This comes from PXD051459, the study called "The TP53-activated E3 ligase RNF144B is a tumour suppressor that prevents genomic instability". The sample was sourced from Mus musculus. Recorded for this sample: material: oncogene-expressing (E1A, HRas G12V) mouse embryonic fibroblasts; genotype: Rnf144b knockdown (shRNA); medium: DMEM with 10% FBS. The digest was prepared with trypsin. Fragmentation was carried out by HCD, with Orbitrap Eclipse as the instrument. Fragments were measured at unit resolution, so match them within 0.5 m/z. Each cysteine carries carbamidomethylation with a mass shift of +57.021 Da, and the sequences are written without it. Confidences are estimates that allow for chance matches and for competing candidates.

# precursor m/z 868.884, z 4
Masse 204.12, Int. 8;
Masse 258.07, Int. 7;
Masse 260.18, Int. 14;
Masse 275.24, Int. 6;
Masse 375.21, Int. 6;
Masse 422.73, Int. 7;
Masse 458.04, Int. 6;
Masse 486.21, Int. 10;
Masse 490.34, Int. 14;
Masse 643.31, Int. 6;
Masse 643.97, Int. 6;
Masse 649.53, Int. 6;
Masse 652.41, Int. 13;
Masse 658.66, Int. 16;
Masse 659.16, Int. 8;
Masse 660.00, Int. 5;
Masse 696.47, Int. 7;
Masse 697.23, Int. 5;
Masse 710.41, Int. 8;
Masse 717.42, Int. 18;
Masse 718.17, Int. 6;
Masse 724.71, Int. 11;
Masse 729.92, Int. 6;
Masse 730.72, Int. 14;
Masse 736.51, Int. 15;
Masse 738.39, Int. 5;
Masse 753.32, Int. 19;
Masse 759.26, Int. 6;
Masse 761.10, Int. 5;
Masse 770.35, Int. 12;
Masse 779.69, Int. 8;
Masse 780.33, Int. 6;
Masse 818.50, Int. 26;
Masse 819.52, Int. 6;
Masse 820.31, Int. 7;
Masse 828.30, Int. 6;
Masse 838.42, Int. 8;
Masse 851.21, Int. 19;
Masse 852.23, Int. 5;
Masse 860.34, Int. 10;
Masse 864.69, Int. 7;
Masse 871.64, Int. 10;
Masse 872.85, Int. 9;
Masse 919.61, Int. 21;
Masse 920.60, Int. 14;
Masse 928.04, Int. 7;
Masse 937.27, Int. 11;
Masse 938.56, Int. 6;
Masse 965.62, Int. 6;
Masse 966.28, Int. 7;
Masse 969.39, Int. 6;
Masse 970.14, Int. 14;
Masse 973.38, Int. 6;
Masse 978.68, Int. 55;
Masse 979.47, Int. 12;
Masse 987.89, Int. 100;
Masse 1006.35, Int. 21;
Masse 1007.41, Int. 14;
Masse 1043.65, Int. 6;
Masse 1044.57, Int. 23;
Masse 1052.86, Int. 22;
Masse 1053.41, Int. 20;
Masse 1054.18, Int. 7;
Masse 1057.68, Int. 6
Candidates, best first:
1. EQHQHSDLDSNQTHSAGTMTSSSSTTNIDDLK: 90%
Modified residues: none; Share of listed intensity explained: 46%; Bond coverage: 12 of 31; Source protein: Cytoskeleton-associated protein 5 (Ckap5, A2AGT5); Protein positions: 1990-2021; Species: Mus musculus; Observed mass: 3471.507 Da; Order not shown by the fragments: E1-Q2, H3-Q12, T13-G17, T20-S23, N27-I28, L31-K32
Interpreted peaks:
258.07  b2
260.18  y2
375.21  y3
490.34  y4
643.31  b5-NH3
710.41  b12++
717.42  y6
818.50  y7
819.52  y7 isotope
919.61  y8
920.60  y8 isotope
937.27  b17++
978.68  b18-H2O++
987.89  b18++
1006.35  y9
1007.41  y9 isotope
1052.86  b19++